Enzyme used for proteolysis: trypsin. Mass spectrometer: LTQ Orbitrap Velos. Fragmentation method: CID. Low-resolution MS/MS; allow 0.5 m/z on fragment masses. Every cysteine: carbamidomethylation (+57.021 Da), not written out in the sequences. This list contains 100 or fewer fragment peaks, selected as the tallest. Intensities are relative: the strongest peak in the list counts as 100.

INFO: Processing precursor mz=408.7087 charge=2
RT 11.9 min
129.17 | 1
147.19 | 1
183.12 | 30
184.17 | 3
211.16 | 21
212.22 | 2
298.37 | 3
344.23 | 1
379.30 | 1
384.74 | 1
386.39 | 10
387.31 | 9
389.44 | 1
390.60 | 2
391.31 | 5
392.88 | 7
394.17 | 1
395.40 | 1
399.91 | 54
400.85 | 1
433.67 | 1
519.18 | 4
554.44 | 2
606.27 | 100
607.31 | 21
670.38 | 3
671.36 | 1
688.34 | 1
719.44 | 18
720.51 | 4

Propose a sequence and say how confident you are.
PLSDQEK - 95%

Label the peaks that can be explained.
147.19 is y_1; 183.12 is a_2; 211.16 is b_2; 298.37 is b_3; 386.39 is y_3-H2O; 399.91 is precursor-H2O++; 519.18 is y_4; 606.27 is y_5; 607.31 is y_5 iso1; 670.38 is b_6; 671.36 is b_6 iso1; 719.44 is y_6; 720.51 is y_6 iso1